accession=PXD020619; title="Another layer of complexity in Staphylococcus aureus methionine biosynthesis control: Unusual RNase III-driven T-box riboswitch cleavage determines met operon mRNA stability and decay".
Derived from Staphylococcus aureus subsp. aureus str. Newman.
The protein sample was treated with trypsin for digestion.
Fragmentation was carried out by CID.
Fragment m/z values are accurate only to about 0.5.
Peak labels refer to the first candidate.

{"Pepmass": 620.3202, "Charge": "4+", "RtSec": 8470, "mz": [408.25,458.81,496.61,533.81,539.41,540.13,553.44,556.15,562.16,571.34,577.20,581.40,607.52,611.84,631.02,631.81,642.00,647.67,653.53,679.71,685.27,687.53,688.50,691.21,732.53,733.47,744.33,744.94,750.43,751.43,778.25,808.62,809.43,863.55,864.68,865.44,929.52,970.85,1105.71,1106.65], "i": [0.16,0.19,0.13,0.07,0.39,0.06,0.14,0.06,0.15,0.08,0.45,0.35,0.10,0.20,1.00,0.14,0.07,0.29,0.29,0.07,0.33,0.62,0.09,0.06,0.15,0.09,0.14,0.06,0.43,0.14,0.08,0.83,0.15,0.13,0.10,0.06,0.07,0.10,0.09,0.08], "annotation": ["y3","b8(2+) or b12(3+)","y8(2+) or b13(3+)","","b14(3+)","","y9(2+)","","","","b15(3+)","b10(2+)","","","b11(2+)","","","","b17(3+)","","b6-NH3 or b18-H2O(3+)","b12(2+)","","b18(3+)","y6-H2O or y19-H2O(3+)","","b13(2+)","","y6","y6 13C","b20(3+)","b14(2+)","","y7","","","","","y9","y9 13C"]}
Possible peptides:
* HQIEGHDVMNVINQLQTLFNK (near certain)
Elemental formula: C108H172N32O33S | Calculated mass: 2477.2485 Da | Bonds covered: 9 of 20 | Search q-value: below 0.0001 | Protein: Bacilliredoxin SAV1514 (SAV1514, Q99TX9) | Position in protein: 120-140 | Taxon: Staphylococcus aureus | Precursor neutral mass: 2477.252 Da | Order not shown by the fragments: H1-N10, Q16-T17, F19-N20